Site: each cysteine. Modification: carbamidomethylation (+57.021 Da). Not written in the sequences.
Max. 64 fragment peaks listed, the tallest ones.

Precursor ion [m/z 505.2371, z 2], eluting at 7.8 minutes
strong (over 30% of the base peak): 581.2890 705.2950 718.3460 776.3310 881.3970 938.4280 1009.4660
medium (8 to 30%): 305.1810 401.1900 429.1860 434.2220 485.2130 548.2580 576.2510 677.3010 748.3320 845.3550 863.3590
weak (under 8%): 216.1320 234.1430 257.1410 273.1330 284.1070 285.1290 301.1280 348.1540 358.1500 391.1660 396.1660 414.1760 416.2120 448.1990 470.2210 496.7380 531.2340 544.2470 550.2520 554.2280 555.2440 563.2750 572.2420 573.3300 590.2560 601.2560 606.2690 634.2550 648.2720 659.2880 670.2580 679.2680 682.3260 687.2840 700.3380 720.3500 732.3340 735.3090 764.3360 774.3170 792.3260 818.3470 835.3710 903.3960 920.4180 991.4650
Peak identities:
precursor	1009.47
y6	718.35
y5	581.29
y8	938.43
b6	705.30
b7	776.33
b5	576.25
b8	863.36
b4	429.19
a5	548.26
a4	401.19
y4	434.22
internal HFEA	485.21
b8-H2O	845.36
a7	748.33
a6	677.30
y3	305.18
internal GYH	358.15
internal HFE	414.18
y5-H2O	563.28
internal HFE-H2O	396.17
y6-H2O	700.34
internal YH	301.13
y4-H2O	416.21
a8	835.37
y8-H2O	920.42
b6-H2O	687.28
y2	234.14
internal YH-CO	273.13
internal FEA	348.15
y2-H2O	216.13
First choice: AGYHFEASK (confidence 99%)
Mass error: -6.8 ppm
Bonds covered: 7 of 8
Measured neutral mass: 1008.460 Da
Order taken from the database: G2-Y3

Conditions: Proteolysis: trypsin. What were the spectra measured on? timsTOF Pro.